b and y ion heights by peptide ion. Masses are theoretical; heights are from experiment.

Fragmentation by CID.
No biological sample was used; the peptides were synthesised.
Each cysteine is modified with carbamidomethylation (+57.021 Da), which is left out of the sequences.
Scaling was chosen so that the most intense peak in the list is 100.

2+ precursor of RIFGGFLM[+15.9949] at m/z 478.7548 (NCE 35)
166.053;38% [y1]
270.192;7% [b2]
279.137;30% [y2]
396.232;4% [b7^2+]
417.261;9% [b3]
426.206;7% [y3]
474.282;1% [b4]
531.304;8% [b5]
540.249;8% [y5]
678.372;38% [b6]
687.317;8% [y6]
791.456;100% [b7]

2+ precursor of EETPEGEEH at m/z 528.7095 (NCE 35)
259.092;3% [b2]
285.119;9% [y2]
349.143;100% [y6^2+]
360.140;4% [b3]
399.667;27% [y7^2+]
414.162;5% [y3]
471.183;34% [y4]
586.235;2% [b5]
600.226;6% [y5]
697.279;83% [y6]
798.326;14% [y7]

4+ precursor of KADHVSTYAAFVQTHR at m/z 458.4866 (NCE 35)
175.119;11% [y1]
207.116;6% [y3^2+]
226.616;6% [b4^2+]
263.145;3% [y6^3+]
271.146;8% [y4^2+]
276.150;19% [b5^2+]
312.178;25% [y2]
319.666;19% [b6^2+]
320.680;25% [y5^2+]
364.858;6% [y9^3+]
370.190;6% [b7^2+]
394.214;19% [y6^2+]
398.540;3% [y10^3+]
413.226;50% [y3]
427.551;6% [y11^3+]
429.733;28% [y7^2+]
430.887;19% [b12^3+]
452.225;28% [b4]
465.251;14% [y8^2+]
473.574;6% [b13^3+]
487.241;19% [b9^2+]
506.260;14% [y13^3+]
507.256;8% [b14^3+]
522.759;53% [b10^2+]
541.284;94% [y4]
544.602;8% [y14^3+]
546.783;42% [y9^2+]
551.294;11% [b5]
552.943;8% [b15^3+]
568.281;28% [y15^3+]
596.293;100% [b11^2+]
597.307;94% [y10^2+]
638.326;8% [b6]
640.353;100% [y5]
645.828;19% [b12^2+]
690.357;8% [y12^2+]
787.421;8% [y6]
1044.511;6% [b10]

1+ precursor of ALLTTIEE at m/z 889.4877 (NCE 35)
298.213;7% [b3]
390.187;1% [y3]
399.260;7% [b4]
491.235;12% [y4]
500.308;26% [b5]
592.282;17% [y5]
613.392;100% [b6]
705.367;14% [y6]
742.435;55% [b7]
818.451;1% [y7]

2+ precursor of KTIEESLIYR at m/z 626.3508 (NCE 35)
230.150;7% [b2]
326.195;2% [y5^2+]
338.182;14% [y2]
343.234;5% [b3]
451.266;16% [y3]
455.237;9% [y7^2+]
472.277;7% [b4]
511.779;3% [y8^2+]
539.295;4% [b9^2+]
562.303;7% [y9^2+]
564.350;11% [y4]
601.319;10% [b5]
651.382;38% [y5]
688.351;2% [b6]
780.425;51% [y6]
801.435;8% [b7]
909.468;67% [y7]
914.519;12% [b8]
1022.552;77% [y8]
1077.583;6% [b9]
1123.599;100% [y9]

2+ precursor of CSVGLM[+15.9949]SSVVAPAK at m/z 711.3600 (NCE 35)
218.150;2% [y2]
248.070;5% [b2]
315.203;69% [y3]
347.138;13% [b3]
386.240;65% [y4]
404.160;4% [b4]
453.242;2% [y9^2+]
485.308;21% [y5]
509.784;1% [y10^2+]
517.244;6% [b5]
538.294;3% [y11^2+]
584.377;10% [y6]
587.829;32% [y12^2+]
631.345;4% [y13^2+]
664.279;9% [b6]
671.409;16% [y7]
751.311;4% [b7]
758.441;43% [y8]
838.343;3% [b8]
905.476;62% [y9]
937.412;7% [b9]
1018.560;40% [y10]
1036.480;37% [b10]
1075.582;100% [y11]
1107.517;56% [b11]
1174.650;25% [y12]
1204.570;1% [b12]
1275.607;6% [b13]